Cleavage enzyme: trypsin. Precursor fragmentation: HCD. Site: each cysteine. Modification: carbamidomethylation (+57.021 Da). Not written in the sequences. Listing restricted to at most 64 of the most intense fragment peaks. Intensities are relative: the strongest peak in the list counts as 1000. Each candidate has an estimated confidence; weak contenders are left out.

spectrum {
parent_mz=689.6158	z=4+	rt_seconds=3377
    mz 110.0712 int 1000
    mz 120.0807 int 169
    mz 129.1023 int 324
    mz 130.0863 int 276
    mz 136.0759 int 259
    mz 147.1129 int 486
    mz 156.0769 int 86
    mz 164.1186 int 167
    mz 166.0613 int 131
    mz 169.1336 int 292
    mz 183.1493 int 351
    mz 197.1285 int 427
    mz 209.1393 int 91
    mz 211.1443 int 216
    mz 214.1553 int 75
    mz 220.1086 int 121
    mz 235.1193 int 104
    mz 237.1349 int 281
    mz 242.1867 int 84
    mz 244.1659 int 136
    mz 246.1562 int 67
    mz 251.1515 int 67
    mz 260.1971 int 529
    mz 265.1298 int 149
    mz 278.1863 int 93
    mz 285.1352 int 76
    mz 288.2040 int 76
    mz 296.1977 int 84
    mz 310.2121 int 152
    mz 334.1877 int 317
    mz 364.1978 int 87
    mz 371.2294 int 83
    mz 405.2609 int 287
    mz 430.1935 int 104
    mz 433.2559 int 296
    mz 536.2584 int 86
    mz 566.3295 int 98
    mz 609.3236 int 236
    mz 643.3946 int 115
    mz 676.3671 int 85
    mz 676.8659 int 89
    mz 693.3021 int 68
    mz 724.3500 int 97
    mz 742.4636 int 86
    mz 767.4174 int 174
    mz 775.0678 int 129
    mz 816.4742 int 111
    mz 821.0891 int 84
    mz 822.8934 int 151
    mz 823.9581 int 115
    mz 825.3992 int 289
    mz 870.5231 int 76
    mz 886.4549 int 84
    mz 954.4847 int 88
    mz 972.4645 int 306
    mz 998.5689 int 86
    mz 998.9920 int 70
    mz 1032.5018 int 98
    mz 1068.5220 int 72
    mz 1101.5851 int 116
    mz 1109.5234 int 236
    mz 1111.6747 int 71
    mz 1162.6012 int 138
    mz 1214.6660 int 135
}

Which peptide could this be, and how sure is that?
{"VPVHPIVQQLHGNNIHFTDGYEIK": "99%"}

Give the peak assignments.
Imm-H: 110.07
Imm-F: 120.08
y1-H2O: 129.10
y1-NH3: 130.09
Imm-Y: 136.08
y1: 147.11
a2: 169.13
internal PI-CO: 183.15
b2: 197.13
internal VH-CO: 209.14
internal PI: 211.14
internal HP: 235.12
internal VH: 237.13
y2-H2O: 242.19
internal LH: 251.15
y2: 260.20
b3-H2O: 278.19
internal HF: 285.14
b3: 296.20
internal PIV: 310.21
internal PVH: 334.19
y3-H2O: 371.23
a4: 405.26
b4: 433.26
internal PIVQQ: 566.33
y5: 609.32
b6: 643.39
y6: 724.35
b7: 742.46
b14++: 767.42
y20+++: 775.07
y14++: 822.89
b15++: 823.96
y7: 825.40
b8: 870.52
y8: 972.46
b9: 998.57
y17-NH3++: 998.99
y9: 1109.52
b10: 1111.67

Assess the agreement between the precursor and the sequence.
The error is +3.6 ppm, given a calculated m/z of 689.6133.